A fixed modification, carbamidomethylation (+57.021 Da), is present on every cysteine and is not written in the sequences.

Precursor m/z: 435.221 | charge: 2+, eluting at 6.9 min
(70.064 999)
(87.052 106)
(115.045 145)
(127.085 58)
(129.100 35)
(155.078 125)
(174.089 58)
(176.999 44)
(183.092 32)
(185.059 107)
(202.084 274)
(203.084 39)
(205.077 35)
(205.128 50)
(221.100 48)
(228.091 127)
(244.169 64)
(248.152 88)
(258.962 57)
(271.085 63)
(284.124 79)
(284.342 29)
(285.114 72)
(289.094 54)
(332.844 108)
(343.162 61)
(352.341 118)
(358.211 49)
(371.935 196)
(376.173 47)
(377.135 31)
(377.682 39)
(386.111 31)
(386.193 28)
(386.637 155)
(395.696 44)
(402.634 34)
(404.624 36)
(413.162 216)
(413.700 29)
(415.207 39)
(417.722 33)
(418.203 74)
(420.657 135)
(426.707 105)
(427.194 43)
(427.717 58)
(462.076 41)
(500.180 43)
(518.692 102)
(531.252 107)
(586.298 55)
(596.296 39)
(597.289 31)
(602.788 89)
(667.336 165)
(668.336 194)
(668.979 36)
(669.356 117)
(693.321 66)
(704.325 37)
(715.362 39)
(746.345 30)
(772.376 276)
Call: PGEEVNPK
ID confidence: 98%
Other candidates: none in contention
Modifications: none
Elemental formula: C37H60N10O14
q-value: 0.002
Precursor neutral mass: 868.427 Da
Fragment assignments:
immonium P 70.064
a2 127.085
y2 244.169
b3 284.124
internal-EVN 343.162
y3 358.211
b4 413.162
precursor-17^2 426.707
y6 715.362
y7 772.376

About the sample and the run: Taxonomy: Morus alba. Experimental condition: material: suspension culture cells; extract: total protein, phenol extraction, tryptic digest. Proteolytic enzyme: trypsin. Spectra were recorded on 6550 iFunnel Q-TOF LC/MS using CID fragmentation.